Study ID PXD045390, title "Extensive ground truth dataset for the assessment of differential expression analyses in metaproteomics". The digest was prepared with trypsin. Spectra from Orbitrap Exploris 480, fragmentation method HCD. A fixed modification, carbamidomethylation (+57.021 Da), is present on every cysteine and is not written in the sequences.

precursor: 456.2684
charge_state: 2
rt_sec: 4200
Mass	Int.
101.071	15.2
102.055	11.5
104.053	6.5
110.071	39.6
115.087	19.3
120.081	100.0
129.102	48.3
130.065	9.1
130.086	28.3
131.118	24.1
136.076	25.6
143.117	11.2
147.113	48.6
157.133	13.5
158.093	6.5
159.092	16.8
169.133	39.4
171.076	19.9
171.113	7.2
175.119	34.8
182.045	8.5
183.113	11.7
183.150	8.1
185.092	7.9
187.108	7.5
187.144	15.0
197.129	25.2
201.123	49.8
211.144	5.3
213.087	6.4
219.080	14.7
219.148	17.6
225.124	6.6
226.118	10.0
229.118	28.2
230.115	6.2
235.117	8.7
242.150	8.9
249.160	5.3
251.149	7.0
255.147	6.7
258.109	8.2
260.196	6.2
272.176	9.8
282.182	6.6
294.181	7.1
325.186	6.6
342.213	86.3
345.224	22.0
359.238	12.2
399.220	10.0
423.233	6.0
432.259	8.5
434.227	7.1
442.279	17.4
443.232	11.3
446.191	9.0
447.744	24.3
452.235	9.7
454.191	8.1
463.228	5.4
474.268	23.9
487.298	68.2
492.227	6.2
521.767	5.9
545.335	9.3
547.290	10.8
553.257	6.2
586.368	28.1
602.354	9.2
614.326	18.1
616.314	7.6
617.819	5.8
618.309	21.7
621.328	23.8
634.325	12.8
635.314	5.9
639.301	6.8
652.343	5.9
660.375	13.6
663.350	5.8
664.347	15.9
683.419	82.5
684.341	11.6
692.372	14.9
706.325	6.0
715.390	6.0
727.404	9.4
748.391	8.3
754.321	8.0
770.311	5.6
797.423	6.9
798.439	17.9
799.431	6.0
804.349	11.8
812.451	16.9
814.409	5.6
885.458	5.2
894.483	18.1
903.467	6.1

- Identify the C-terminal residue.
  R (arginine).

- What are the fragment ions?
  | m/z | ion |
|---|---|
| 175.119 | y1 +R |
| 359.238 | y3 +AL |
| 487.298 | y4 +Q |
| 586.368 | y5 +V |
| 683.419 | y6 +P |
| 342.213 | y6++ |
| 798.439 | y7 +D |
| 229.118 | b2 +LD |
| 158.093 | y1-NH3 |
| 201.123 | a2 |
| 325.186 | internal PVQ |
| 101.071 | immonium Q |

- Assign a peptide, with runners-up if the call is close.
  1. LDPVQALR [very high]
Apparently also in the isolation window: HLVHEVTSPQAFEGLR [z=4] - b2 251.149, y3 345.224, y4 474.268, y6 692.372, b6 715.390, b8 903.467